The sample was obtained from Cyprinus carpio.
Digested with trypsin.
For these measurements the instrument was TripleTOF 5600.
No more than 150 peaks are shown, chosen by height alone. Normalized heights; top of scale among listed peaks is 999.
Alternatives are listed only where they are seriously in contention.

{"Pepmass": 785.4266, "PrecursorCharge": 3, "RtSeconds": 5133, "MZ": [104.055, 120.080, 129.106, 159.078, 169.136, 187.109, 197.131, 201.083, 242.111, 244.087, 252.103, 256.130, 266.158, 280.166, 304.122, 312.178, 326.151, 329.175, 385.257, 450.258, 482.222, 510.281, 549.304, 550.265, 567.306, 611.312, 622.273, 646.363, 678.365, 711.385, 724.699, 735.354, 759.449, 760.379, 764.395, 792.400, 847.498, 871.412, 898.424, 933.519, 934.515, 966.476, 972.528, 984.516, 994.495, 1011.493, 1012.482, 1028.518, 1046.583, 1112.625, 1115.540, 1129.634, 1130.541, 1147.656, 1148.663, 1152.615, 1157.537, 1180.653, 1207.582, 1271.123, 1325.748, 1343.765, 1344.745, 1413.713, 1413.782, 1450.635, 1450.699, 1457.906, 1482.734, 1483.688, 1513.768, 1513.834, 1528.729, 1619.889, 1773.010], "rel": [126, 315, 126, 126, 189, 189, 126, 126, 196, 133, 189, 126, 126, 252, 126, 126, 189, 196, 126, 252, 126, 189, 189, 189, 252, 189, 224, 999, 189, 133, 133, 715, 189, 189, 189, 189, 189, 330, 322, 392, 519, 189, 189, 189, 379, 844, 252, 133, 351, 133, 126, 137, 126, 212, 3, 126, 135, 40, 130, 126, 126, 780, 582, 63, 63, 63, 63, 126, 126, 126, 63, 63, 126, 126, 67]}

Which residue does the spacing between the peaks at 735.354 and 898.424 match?
Gap: 163.070 | Match: tyrosine (Y) | Residue mass: 163.063

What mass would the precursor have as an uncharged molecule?
In daltons, 2353.258, from (m/z − 1.00728) × 3.

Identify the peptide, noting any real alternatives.
HNGAQNLYIPVTLSSIPVFQR (99%)

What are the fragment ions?
* 549.304 = y4
* 646.363 = y5
* 759.449 = y6
* 933.519 = y8
* 1046.583 = y9
* 1147.656 = y10
* 1343.765 = y12
* 1619.889 = y14
* 622.273 = b6
* 735.354 = b7
* 898.424 = b8
* 1011.493 = b9
* 711.385 = b13++
* 1129.634 = y10-H2O
* 1325.748 = y12-H2O
* 120.080 = immonium F
* 1148.663 = y10 iso1

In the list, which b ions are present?
b6, b7, b8, b9 and b13.

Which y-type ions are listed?
y4, y5, y6, y8, y9, y10, y12 and y14.

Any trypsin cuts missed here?
None were missed.

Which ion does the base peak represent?
The peak at m/z 646.363 is the ion y5, which here means the last 5 residues (PVFQR), charge 1+.